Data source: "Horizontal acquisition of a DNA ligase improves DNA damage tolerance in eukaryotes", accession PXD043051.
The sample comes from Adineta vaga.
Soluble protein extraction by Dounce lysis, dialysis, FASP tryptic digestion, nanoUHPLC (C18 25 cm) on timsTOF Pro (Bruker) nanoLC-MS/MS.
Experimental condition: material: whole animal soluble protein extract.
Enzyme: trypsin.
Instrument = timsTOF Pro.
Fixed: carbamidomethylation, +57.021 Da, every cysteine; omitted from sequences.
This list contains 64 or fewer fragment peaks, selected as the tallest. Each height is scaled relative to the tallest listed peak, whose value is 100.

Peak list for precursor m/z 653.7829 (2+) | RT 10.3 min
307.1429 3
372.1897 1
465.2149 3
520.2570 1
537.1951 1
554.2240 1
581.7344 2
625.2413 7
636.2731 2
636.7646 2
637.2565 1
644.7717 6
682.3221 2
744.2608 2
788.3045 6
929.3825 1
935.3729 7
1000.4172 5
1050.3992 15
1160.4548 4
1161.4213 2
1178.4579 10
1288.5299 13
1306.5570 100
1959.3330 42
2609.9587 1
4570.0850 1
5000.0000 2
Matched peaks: y2 +CK = 307.1429; y4 +SA = 465.2149; y5 +C = 625.2413; y6 +Y = 788.3045; y7 +F = 935.3729; y8 +D = 1050.3992; y9 +Q = 1178.4579; b3 +KQD = 372.1897; b5 +FY = 682.3221; b7 +CS = 929.3825; b8 +A = 1000.4172; b9 +C = 1160.4548; y9-NH3 = 1161.4213; p-H2O++ = 644.7717; p = 1306.5570; QDFY internal = 554.2240
Candidates:
1. KQDFYCSACK (confidence 99%)
PTMs: only the fixed ones
Chemical formula: C55H83N15O18S2
Theoretical neutral mass: 1305.5482 Da
Matched intensity: 71%
Bonds covered: 9 of 9
Precursor neutral mass: 1305.551 Da